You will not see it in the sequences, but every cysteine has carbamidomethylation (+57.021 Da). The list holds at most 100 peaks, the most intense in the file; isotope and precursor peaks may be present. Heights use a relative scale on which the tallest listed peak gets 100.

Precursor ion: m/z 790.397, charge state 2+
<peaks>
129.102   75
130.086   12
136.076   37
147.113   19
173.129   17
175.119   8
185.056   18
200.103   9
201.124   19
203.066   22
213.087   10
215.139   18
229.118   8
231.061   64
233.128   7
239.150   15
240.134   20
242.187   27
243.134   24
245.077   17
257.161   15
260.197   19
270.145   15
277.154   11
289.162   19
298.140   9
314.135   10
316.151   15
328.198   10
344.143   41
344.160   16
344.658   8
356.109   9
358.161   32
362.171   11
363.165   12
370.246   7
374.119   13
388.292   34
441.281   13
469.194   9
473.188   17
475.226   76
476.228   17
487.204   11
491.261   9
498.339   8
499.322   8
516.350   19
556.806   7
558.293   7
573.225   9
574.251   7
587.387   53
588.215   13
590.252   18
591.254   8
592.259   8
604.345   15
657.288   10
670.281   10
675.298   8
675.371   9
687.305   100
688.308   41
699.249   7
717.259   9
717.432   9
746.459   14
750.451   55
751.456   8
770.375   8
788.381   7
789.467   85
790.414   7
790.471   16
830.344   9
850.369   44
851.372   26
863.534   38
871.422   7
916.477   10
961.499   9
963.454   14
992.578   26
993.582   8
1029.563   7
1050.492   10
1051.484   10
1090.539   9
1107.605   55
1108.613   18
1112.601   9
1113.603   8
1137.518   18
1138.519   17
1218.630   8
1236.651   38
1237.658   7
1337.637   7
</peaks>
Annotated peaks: 147.113 y1, 260.197 y2, 388.292 y3, 516.350 y4, 587.387 y5, 750.451 y6, 863.534 y7, 992.578 y8, 1107.605 y9, 1236.651 y10, 675.371 y11 2+, 231.061 b2, 344.143 b3, 473.188 b4, 588.215 b5, 717.259 b6, 830.344 b7, 129.102 y1-H2O, 130.086 y1-NH3, 242.187 y2-H2O, 498.339 y4-H2O, 499.322 y4-NH3, 1218.630 y10-H2O, 699.249 b6-H2O, 203.066 a2, 316.151 a3, 328.198 internal AQK, 356.109 internal EDE-H2O, 358.161 internal DLE, 363.165 internal YAQ, 370.246 internal QKL, 374.119 internal EDE, 441.281 internal AQKL, 487.204 internal LEDE, 491.261 internal YAQK, 136.076 Imm-Y, 751.456 y6 isotope, 993.582 y8 isotope, 1108.613 y9 isotope, 1237.658 y10 isotope
Proposed peptides: {"DDLEDELYAQKLK": "secure"}
PTMs: none
Elemental formula: C69H110N16O26
Matched intensity: 47%
Bonds covered: 11 of 12
Residues whose order the peaks leave open: none

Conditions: The sample was prepared from Homo sapiens. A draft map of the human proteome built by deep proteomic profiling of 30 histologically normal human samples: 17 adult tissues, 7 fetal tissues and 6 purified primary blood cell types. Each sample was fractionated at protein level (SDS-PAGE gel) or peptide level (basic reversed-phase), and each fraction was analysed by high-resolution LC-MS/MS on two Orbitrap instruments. Recorded for this sample: clinical group: histologically normal; time: fetal; material: heart; extract: basic reversed-phase peptide fractionation; method: basic reversed-phase fractionation, LTQ Orbitrap Elite; fraction: 11. Note that fragmentation was by HCD.